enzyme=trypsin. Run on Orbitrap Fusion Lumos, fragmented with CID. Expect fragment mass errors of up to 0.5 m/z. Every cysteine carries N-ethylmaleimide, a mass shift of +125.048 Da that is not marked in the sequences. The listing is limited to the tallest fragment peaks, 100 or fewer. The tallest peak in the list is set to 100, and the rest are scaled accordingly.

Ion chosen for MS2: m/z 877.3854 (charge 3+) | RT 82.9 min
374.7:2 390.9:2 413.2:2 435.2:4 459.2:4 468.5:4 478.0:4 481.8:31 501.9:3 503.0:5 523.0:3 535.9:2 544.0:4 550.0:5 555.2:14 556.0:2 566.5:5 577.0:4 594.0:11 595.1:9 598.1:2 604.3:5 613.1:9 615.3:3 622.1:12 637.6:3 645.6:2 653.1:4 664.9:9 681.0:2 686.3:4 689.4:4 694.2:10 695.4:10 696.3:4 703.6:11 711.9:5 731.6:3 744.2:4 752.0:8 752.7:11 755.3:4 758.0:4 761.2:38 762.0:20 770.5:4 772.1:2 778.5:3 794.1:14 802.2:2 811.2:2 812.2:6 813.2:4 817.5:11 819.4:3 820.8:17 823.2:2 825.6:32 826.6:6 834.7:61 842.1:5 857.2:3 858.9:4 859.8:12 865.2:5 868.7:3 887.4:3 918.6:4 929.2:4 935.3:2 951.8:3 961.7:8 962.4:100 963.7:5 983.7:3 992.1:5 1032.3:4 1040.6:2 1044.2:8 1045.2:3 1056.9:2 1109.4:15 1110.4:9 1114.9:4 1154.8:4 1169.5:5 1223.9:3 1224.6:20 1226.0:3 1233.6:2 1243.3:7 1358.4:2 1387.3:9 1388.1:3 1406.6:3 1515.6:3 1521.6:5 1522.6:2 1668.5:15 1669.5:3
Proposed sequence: YEGTNHNLDAQYDFPAEDDIFR [0.99]
Modifications: none | Explained intensity: 58% | Cleavages seen: 11 of 21 | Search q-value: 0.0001 | Precursor neutral mass: 2629.134 Da
Peak identities:
* 435.2 = y3
* 865.2 = y7
* 962.4 = y8
* 481.8 = y8^2+
* 1109.4 = y9
* 555.2 = y9^2+
* 1224.6 = y10
* 1387.3 = y11
* 694.2 = y11^2+
* 1515.6 = y12
* 1169.5 = y20^2+
* 929.2 = b8
* 1044.2 = b9
* 1243.3 = b11
* 622.1 = b11^2+
* 703.6 = b12^2+
* 1521.6 = b13
* 1668.5 = b14
* 834.7 = b14^2+
* 1154.8 = b20^2+
* 752.0 = b13-H2O^2+
* 825.6 = b14-H2O^2+
* 613.1 = b11-H2O^2+ or y10^2+
* 761.2 = b13^2+ or y19^3+
* 794.1 = y6 or y13^2+
* 1045.2 = b9 isotope
* 1110.4 = y9 isotope
* 1522.6 = b13 isotope
* 1669.5 = b14 isotope